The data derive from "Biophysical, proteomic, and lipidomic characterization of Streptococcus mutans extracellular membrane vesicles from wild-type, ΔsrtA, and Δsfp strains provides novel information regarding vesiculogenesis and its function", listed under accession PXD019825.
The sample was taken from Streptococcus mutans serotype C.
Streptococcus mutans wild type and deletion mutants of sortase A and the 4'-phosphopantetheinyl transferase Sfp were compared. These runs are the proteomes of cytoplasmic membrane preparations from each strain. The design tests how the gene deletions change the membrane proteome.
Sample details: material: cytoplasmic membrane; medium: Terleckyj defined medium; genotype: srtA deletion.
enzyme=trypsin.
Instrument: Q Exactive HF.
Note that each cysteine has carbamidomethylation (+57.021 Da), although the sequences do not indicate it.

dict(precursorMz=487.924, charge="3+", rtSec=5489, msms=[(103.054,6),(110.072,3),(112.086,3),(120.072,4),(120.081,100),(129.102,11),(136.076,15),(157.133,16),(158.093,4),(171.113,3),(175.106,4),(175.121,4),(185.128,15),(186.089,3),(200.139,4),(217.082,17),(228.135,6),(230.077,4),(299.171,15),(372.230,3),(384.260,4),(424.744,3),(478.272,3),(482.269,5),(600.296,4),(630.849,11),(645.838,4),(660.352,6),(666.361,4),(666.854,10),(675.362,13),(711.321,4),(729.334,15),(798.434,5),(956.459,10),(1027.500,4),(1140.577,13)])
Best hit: IANIEKEINDFVG (confidence 0.90)
Bond coverage: 5 of 12
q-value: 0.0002
From protein: Phosphoglucomutase (IGS65_002860, A0AAX1K4R5)
Protein positions: 559-571
Species: Streptococcus mutans
Residues whose order the peaks leave open: I1-A2, I4-E7, I8-D10, V12-G13
Ion assignments: imm F (120.081); a_2 (157.133); y_2 (175.106); b_2 (185.128); internal NI-CO (200.139); internal NI (228.135); internal ND (230.077); b_3 (299.171); b_7 (798.434); b_10 (1140.577)